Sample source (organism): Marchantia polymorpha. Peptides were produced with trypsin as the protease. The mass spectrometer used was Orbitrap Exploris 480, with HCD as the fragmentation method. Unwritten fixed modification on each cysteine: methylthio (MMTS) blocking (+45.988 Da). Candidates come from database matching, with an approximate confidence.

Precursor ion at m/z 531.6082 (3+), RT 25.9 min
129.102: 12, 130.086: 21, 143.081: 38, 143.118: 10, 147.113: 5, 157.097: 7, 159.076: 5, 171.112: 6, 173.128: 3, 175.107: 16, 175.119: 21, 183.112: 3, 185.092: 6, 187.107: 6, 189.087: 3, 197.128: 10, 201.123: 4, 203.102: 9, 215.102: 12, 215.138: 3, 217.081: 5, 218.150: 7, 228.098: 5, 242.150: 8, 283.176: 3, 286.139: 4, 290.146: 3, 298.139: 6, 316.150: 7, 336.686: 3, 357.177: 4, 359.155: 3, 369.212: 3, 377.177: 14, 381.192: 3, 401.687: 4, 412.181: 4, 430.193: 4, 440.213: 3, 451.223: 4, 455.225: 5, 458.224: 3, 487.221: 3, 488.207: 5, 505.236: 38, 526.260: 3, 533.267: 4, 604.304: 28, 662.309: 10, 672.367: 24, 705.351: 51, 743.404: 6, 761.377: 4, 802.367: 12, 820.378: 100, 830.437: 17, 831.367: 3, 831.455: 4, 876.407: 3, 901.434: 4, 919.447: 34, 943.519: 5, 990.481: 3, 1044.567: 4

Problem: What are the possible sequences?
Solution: TTSSATTISAPGKGDAK - secure

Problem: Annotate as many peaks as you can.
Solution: 129.102 -> y1-H2O, 130.086 -> y1-NH3, 147.113 -> y1, 175.107 -> a2, 185.092 -> b2-H2O, 201.123 -> y2-NH3, 203.102 -> b2, 218.150 -> y2, 283.176 -> int. PGK, 316.150 -> y3-NH3, 336.686 -> y7(2+), 359.155 -> b4-H2O, 369.212 -> int. ISAP, 430.193 -> b5-H2O, 455.225 -> int. PGKGD, 526.260 -> int. PGKGDA, 672.367 -> y7, 743.404 -> y8, 830.437 -> y9, 943.519 -> y10, 1044.567 -> y11
Another precursor seems to contribute: AAVDTVQSDR (2+), giving 143.081 -> b2, 175.119 -> y1, 242.150 -> b3, 290.146 -> y2, 357.177 -> b4, 377.177 -> y3, 458.224 -> b5, 505.236 -> y4, 604.304 -> y5, 705.351 -> y6, 820.378 -> y7, 919.447 -> y8, 990.481 -> y9